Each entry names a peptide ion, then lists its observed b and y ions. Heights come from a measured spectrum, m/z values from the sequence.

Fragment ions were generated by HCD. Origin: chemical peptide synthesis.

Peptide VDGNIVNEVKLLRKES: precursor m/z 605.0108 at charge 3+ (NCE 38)
106.050   4 = y(1)
215.103   84 = b(2)
272.124   17 = b(3)
363.187   18 = y(3)
373.232   1 = y(6)++
386.167   16 = b(4)
437.279   10 = y(7)++
486.814   15 = y(8)++
499.251   10 = b(5)
519.289   38 = y(4)
551.335   8 = y(9)++
591.330   4 = b(11)++
608.356   55 = y(10)++
632.373   52 = y(5)
657.891   65 = y(11)++
714.433   20 = y(12)++
745.457   83 = y(6)
771.454   8 = y(13)++
799.965   30 = y(14)++
841.405   1 = b(8)
857.478   29 = y(15)++
873.552   100 = y(7)
972.620   57 = y(8)
1101.663   34 = y(9)
1181.652   3 = b(11)
1215.706   95 = y(10)
1314.774   49 = y(11)
1427.858   3 = y(12)

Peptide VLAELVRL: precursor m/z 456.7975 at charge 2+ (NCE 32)
213.160   19 = b(2)
284.197   2 = b(3)
288.203   3 = y(2)
387.271   6 = y(3)
500.355   14 = y(4)
629.398   19 = y(5)
700.435   100 = y(6)
813.519   16 = y(7)

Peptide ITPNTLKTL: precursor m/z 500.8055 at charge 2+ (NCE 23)
215.139   20 = b(2)
233.150   2 = y(2)
361.245   1 = y(3)
384.734   7 = b(7)++
393.740   100 = y(7)++
444.263   6 = y(8)++
575.376   2 = y(5)
689.419   2 = y(6)
768.461   2 = b(7)
786.472   34 = y(7)
887.520   2 = y(8)

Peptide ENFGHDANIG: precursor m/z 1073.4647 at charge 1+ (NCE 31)
244.093   10 = b(2)
448.183   5 = b(4)
585.242   57 = b(5)
626.289   35 = y(6)
683.311   17 = y(7)
700.269   90 = b(6)
771.306   68 = b(7)
830.379   15 = y(8)
885.349   100 = b(8)
944.422   5 = y(9)
998.433   52 = b(9)

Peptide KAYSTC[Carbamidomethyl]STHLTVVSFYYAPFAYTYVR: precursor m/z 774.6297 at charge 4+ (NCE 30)
175.119   8 = y(1)
200.139   1 = b(2)
437.251   5 = y(3)
508.764   37 = y(8)++
518.729   2 = b(9)++
538.298   11 = y(4)
544.282   4 = y(9)++
575.271   2 = b(10)++
625.795   12 = b(11)++
675.330   13 = b(12)++
701.362   22 = y(5)
724.864   16 = b(13)++
726.351   4 = b(19)+++
768.380   20 = b(14)++
772.399   35 = y(6)
824.396   4 = y(13)++
841.914   20 = b(15)++
919.467   24 = y(7)
923.464   29 = y(15)++
1004.977   4 = b(17)++
1016.520   100 = y(8)
1040.496   7 = b(18)++
1087.557   11 = y(9)
1149.583   1 = y(19)++
1250.583   9 = b(11)